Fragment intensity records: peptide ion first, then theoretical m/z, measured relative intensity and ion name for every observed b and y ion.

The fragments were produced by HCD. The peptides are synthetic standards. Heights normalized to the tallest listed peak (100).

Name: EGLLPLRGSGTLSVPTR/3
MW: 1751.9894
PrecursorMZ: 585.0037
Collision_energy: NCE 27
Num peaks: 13
187.071 5 b2+
187.113 2 y3++
300.155 12 b3+
373.219 15 y3+
413.239 2 b4+
472.288 4 y4+
559.320 17 y5+
622.359 2 y12++
670.886 100 y13++
672.404 5 y6+
727.428 18 y14++
783.970 3 y15++
812.481 2 y16++

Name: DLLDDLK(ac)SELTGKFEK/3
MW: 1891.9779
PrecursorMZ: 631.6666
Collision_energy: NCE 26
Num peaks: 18
147.113 1 y1+
229.118 22 b2+
276.155 2 y2+
342.202 3 b3+
423.224 2 y3+
457.229 1 b4+
519.777 2 y9++
604.830 6 y10++
608.340 2 y5+
661.372 7 y11++
709.388 2 y6+
718.885 17 y12++
776.399 65 y13++
822.472 2 y7+
832.941 100 y14++
951.515 2 y8+
1038.547 7 y9+
1208.652 2 y10+

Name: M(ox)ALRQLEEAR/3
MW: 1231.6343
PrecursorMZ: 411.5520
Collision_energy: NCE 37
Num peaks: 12
175.119 59 y1+
219.080 3 b2+
246.156 100 y2+
375.199 43 y3+
451.246 12 y7++
488.265 4 b4+
504.241 43 y4+
507.788 24 y8++
543.307 19 y9++
616.324 3 b5+
617.325 24 y5+
745.384 16 y6+

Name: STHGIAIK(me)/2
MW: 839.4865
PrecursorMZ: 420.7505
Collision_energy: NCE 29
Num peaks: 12
161.128 16 y1+
189.087 5 b2+
274.213 4 y2+
326.146 5 b3+
326.711 100 y6++
345.250 8 y3+
377.235 11 y7++
383.167 3 b4+
458.334 6 y4+
515.355 55 y5+
567.289 4 b6+
652.414 22 y6+